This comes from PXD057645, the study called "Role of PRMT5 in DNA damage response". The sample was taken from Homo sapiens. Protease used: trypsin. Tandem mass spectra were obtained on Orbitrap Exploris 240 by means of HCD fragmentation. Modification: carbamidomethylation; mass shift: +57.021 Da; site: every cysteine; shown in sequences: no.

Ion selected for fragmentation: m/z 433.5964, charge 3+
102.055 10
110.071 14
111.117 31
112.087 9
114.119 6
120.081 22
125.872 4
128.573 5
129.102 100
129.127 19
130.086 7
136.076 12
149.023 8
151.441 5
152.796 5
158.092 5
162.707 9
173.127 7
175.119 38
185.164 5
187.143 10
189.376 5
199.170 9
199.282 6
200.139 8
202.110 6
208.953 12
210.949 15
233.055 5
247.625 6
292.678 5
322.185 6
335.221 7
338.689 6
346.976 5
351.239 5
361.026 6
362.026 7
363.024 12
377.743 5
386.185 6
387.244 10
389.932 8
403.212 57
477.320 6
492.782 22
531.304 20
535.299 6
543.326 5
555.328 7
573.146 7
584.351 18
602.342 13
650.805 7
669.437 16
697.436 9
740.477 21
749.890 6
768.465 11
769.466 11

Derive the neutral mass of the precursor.
1297.767 Da; that is (m/z − 1.00728) times 3.

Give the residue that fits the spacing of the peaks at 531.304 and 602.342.
Gap: 71.038 | Match: alanine (A) | Residue mass: 71.037

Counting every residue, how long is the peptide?
A total of 11 residues.

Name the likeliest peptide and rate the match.
1) TIRVNLAKPMR: 99%

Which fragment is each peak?
immonium R-NH3 112.087; y1-NH3 158.092; y1 175.119; a2 187.143; y3²⁺ 202.110; b5²⁺ 292.678; y3-NH3 386.185; y3 403.212; y4 531.304; b5 584.351; y5 602.342; a6 669.437; b6 697.436; a7 740.477; b7 768.465

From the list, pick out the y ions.
y1, y3, y4 and y5.

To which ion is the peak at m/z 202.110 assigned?
m/z 202.110 represents y3²⁺, namely the last 3 residues (PMR), charge 2+.

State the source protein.
Peptidyl-prolyl cis-trans isomerase E (PPIE, Q9UNP9), residues 76 to 86.